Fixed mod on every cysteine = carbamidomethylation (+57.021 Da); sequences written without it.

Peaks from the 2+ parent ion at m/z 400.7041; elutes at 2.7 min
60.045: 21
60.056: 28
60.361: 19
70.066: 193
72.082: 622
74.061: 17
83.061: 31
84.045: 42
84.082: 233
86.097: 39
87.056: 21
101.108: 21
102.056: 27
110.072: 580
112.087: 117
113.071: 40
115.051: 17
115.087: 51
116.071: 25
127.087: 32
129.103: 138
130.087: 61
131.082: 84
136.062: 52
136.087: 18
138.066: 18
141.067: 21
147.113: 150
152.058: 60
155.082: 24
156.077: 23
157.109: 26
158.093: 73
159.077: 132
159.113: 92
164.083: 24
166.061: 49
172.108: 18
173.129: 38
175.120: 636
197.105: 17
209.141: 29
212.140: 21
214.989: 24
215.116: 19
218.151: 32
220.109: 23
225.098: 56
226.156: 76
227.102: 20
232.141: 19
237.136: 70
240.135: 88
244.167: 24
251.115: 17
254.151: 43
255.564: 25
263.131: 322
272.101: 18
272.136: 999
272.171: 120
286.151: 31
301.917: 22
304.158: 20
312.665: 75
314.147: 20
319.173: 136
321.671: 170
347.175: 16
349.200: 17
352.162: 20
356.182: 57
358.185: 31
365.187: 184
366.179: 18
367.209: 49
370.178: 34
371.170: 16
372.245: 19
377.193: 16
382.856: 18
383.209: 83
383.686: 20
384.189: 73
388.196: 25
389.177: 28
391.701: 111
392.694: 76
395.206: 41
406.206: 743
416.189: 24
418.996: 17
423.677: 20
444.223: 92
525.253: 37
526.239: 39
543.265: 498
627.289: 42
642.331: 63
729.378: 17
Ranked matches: {"ASVHSSGR": 0.99}
Modifications: none; Molecular formula: C31H53N13O12; Precursor mass error: -0.0 ppm; Share of listed intensity explained: 69%; Cleavages seen: 7 of 7; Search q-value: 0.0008; Protein match: FACT complex subunit SPT16 (SUPT16H, Q9Y5B9); Position in protein: 1022-1029; Residues the ladder does not order: none
Annotation: 60.045 S immonium; 72.082 V immonium; 110.072 H immonium; 112.087 R-NH3 immonium; 131.082 a2; 141.067 b2-H2O; 157.109 y1-H2O; 158.093 y1-NH3; 159.077 b2; 175.120 y1; 197.105 internal HS-CO; 209.141 internal VH-CO; 215.116 y2-NH3; 225.098 internal HS; 232.141 y2; 237.136 internal VH; 240.135 b3-H2O; 263.131 y5-H2O++; 272.136 y5++; 312.665 y6-H2O++; 319.173 y3; 321.671 y6++; 356.182 y7-H2O++; 365.187 y7++; 367.209 a4; 377.193 b4-H2O; 388.196 y4-H2O; 389.177 y4-NH3; 391.701 prec-H2O++; 395.206 b4; 406.206 y4; 525.253 y5-H2O; 526.239 y5-NH3; 543.265 y5; 642.331 y6

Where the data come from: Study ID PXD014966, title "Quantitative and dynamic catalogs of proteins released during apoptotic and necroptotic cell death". Sample from Homo sapiens. Sample details: time: 3 h; method: label-free. The proteins had been digested by trypsin. Peptide fragmentation: HCD.